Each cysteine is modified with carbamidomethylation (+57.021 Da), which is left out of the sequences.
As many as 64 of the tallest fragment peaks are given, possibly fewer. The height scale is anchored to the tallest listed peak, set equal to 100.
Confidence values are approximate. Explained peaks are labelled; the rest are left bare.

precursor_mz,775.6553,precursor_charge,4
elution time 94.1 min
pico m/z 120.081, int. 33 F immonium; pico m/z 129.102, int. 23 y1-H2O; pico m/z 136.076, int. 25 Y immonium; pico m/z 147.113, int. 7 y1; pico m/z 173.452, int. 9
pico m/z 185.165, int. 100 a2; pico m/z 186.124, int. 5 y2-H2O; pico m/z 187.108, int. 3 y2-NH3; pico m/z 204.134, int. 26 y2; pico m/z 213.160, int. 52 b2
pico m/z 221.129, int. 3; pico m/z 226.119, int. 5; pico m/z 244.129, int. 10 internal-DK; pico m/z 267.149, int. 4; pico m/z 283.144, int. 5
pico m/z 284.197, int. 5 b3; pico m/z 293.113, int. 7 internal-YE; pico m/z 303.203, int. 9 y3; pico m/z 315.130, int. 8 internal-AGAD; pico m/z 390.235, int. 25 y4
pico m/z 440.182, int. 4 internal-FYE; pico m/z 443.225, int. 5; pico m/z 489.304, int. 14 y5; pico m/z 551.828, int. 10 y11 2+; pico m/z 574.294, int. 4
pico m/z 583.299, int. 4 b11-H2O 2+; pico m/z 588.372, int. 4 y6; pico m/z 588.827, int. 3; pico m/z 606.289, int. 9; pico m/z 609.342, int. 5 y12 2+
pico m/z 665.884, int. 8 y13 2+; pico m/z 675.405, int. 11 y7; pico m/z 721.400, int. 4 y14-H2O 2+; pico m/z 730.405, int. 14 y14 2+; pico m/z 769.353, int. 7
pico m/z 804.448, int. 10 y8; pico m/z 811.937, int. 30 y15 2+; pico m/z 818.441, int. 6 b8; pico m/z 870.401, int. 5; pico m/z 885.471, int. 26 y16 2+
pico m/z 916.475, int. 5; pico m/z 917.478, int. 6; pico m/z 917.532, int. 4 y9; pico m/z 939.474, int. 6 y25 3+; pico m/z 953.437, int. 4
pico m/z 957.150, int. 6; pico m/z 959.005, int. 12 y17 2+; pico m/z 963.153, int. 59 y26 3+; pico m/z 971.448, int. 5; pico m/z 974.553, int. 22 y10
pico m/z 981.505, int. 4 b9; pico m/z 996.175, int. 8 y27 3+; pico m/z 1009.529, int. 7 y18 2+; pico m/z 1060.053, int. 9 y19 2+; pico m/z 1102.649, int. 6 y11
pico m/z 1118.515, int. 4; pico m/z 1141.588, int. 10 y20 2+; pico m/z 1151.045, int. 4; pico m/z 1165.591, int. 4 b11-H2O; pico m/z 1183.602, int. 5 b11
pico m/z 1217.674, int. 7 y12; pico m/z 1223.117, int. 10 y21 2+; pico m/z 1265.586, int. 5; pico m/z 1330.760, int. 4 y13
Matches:
* IVAGADKYYTTFFYELDKGLESVVSVGK, 0.99
Modifications: none | Cleavages seen: 24 of 27 | Measured neutral mass: 3098.592 Da

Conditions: The study's record names Sulfurospirillum multivorans and Sulfurospirillum cavolei NBRC 109482. Experimental condition: material: cells; extract: crude extract, short SDS gel cleanup. Protease: trypsin. Recorded with HCD fragmentation (instrument: Orbitrap Fusion).